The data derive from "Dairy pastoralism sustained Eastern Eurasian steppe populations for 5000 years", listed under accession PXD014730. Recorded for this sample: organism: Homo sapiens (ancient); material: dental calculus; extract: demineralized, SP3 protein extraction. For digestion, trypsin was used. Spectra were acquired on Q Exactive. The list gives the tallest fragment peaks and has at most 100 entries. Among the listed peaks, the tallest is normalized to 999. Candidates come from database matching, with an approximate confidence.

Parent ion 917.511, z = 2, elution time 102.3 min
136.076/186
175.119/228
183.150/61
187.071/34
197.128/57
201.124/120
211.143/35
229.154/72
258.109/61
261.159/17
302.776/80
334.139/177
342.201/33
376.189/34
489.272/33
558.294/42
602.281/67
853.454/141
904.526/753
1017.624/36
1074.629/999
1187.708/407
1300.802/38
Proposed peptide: FADAELLGLPYTLVVGR (90%)
Modifications: none | Molecular formula: C86H136N20O24 | Theoretical neutral mass: 1833.0036 Da | Explained intensity: 80% | Backbone bonds with an ion: 6 of 16
Peaks accounted for:
* 1074.629 = y10
* 904.526 = y8
* 1187.708 = y11
* 175.119 = y1
* 136.076 = immonium Y
* 334.139 = b3
* 183.150 = int. LP-CO
* 258.109 = int. ADA
* 1300.802 = y12
* 211.143 = int. LP
* 187.071 = int. AD